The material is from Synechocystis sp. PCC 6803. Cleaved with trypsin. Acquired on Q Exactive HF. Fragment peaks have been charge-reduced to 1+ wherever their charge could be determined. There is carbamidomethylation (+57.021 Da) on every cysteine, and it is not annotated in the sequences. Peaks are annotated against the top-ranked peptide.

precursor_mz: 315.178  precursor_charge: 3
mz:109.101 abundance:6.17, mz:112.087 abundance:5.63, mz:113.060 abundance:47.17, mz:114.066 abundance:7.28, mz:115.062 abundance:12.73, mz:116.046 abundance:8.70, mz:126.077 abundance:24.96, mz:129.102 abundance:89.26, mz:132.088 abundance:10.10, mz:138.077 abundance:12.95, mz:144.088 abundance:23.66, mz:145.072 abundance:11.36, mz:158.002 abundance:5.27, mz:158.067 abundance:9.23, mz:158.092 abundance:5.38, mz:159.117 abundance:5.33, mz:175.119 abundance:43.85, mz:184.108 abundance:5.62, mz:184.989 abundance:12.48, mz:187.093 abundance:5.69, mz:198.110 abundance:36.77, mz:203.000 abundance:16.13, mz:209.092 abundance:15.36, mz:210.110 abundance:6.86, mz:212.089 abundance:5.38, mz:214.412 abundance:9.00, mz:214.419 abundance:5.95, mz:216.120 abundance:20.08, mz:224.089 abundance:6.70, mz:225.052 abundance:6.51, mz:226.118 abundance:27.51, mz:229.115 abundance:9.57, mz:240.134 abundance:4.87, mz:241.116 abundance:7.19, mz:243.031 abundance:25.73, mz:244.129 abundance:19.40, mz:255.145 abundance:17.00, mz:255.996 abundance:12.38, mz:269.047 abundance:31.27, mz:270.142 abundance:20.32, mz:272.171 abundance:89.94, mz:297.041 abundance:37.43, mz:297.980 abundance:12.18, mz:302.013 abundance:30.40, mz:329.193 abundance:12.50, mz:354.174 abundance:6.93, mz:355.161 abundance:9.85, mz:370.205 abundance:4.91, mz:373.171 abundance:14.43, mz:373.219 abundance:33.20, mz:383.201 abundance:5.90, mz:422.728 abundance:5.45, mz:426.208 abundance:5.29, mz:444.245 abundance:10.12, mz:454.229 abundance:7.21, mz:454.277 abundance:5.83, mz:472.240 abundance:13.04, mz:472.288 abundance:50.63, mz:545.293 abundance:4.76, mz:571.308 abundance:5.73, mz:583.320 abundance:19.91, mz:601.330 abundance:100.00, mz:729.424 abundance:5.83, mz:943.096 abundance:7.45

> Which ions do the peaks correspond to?
112.087 -> immonium R-17; 158.092 -> y1-17; 175.119 -> y1; 255.145 -> y2-17; 272.171 -> y2; 355.161 -> int DKE-18; 373.171 -> int DKE; 373.219 -> y3; 422.728 -> y7^2; 444.245 -> a4; 454.229 -> b4-18; 454.277 -> y4-18; 472.240 -> b4; 472.288 -> y4; 571.308 -> b5; 583.320 -> y5-18; 601.330 -> y5; 729.424 -> y6

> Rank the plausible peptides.
VDKEVTPR
Assignment confidence: firm